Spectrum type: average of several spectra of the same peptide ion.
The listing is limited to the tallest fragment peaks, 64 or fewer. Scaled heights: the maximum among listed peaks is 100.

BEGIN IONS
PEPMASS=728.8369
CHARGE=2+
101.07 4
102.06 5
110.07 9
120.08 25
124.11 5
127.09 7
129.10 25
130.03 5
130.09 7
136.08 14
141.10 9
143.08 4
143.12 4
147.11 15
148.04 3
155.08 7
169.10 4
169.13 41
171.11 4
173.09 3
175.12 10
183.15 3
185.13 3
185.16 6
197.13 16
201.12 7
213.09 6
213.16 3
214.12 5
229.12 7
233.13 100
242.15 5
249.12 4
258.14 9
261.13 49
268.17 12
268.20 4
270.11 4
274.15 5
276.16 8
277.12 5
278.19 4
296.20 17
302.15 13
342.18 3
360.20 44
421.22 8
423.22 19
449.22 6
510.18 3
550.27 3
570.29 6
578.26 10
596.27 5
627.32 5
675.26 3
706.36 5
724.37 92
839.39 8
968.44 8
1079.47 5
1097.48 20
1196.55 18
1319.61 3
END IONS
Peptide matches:
1) M[+15.9949]LVEEDPGFFEK (secure, 99%)
Explained intensity: 76%
From protein: Carbonic anhydrase 2 (can, P61517)
Species: Escherichia coli
Peak labels: 102.06 Imm-E | 120.08 Imm-F | 127.09 int. PG-CO | 129.10 y1-H2O | 130.09 y1-NH3 | 147.11 y1 | 155.08 int. PG | 185.16 int. LV-CO | 197.13 b2-CH4SO | 201.12 int. VE-CO | 213.09 int. DP | 213.16 int. LV | 229.12 int. VE | 233.13 a2 | 249.12 int. FE-CO | 258.14 y2-H2O | 261.13 b2 | 270.11 int. DPG | 276.16 y2 | 277.12 int. FE | 296.20 b3-CH4SO | 302.15 int. PGF | 342.18 b3-H2O | 360.20 b3 | 423.22 y3 | 449.22 int. PGFF | 570.29 y4 | 578.26 int. PGFFE | 627.32 y5 | 706.36 y6-H2O | 724.37 y6 | 839.39 y7 | 968.44 y8 | 1079.47 y9-H2O | 1097.48 y9 | 1196.55 y10

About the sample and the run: Derived from Escherichia coli. The fragmentation method was HCD.